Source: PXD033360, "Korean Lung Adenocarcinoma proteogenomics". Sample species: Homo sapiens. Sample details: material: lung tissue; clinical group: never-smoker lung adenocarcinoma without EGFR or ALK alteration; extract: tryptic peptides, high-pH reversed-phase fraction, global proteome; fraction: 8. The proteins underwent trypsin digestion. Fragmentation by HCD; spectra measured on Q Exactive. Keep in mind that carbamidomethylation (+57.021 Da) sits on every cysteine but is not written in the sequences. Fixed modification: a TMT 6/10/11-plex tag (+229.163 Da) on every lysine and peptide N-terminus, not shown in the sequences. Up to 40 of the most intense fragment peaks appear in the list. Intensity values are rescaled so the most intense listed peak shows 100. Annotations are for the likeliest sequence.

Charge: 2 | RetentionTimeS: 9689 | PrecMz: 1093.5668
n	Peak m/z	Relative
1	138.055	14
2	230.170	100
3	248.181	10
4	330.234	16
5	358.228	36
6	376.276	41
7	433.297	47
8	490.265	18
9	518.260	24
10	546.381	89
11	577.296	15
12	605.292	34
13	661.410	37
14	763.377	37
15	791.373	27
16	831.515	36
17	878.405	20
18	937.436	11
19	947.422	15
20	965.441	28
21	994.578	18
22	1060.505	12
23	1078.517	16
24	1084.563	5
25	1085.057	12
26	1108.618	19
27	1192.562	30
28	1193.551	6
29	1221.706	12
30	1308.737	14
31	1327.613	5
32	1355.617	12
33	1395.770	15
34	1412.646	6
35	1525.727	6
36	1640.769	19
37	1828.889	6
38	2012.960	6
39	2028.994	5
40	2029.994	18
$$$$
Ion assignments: y1 +K 376.276; y2 +G 433.297; y3 +L 546.381; y4 +D 661.410; y6 +GI 831.515; y7 +Y 994.578; y8 +N 1108.618; y9 +L 1221.706; y10 +S 1308.737; y11 +S 1395.770; b1 +Q 358.228; b2 +C 518.260; b3 +S 605.292; b4 +W 791.373; b5 +S 878.405; b6 +S 965.441; b7 +L 1078.517; b8 +N 1192.562; b9 +Y 1355.617; b10 +G 1412.646; b11 +I 1525.727; b12 +D 1640.769; b6-H2O 947.422; b7-H2O 1060.505; a1 330.234; a2 490.265; a3 577.296; a4 763.377; a6 937.436; parent-H2O++ 1084.563; parent-NH3++ 1085.057; tag ion 230.170
Candidate: QCSWSSLNYGIDLGK (confidence 99%)
Modifications: only the fixed ones; Monoisotopic mass: 2185.1243 Da; Error: -2.4 ppm; Bond coverage: 14 of 14; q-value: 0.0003; Residues whose order the peaks leave open: none